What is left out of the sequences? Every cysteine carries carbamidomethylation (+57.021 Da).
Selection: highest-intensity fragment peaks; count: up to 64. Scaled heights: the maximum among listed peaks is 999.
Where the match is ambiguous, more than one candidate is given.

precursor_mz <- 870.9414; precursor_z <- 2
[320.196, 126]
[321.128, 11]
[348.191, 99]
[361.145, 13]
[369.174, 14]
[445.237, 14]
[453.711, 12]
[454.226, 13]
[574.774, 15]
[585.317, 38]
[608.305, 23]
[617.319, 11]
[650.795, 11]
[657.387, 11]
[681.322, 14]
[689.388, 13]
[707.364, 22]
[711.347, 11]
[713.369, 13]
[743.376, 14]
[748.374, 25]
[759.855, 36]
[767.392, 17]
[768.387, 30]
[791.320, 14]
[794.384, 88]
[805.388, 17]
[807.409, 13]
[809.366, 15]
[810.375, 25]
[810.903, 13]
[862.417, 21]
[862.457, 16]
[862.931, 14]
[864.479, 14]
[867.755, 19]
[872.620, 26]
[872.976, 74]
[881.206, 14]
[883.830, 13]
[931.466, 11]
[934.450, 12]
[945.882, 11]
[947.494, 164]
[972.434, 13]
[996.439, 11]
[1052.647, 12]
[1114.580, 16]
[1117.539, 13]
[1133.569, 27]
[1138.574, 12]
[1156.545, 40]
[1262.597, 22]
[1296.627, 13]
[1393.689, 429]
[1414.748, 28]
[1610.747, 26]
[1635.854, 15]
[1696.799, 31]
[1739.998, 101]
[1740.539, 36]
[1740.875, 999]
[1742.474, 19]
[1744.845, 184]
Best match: K[Propionyl]YPYWPHQPIENL
Conf.: good
Could also be: none found
Elemental formula: C85H117N19O21; Error: +0.6 ppm; Bond coverage: 8 of 12; Source protein: ATP synthase peripheral stalk subunit d, mitochondrial (Atp5pd, Q9DCX2); Position in protein: 149-161; Taxon: Mus musculus; Measured neutral mass: 1739.868 Da; Stretches of unproven order: K1-Y2, P6-H7, P9-E11
Ion assignments:
- y5, 585.317
- y6, 713.369
- y8, 947.494
- y9, 1133.569
- y10, 1296.627
- y11, 1393.689
- b2, 348.191
- b3, 445.237
- b4, 608.305
- b5, 794.384
- b8, 1156.545
- b11²⁺, 748.374
- b12²⁺, 805.388
- a2, 320.196
- p-NH3²⁺, 862.417
- p, 1740.875
- int. PIEN, 454.226
- int. PYWPHQ, 809.366

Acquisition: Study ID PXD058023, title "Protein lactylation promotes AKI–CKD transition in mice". organism=Mus musculus. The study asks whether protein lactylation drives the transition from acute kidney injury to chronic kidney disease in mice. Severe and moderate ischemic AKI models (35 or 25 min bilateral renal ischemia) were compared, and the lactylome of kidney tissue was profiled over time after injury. Sample conditions: material: kidney. For digestion, trypsin was used. Mass spectrometer: timsTOF Pro. Peaks come from MaxQuant's processed lists, in which most multiply charged fragments are given as 1+.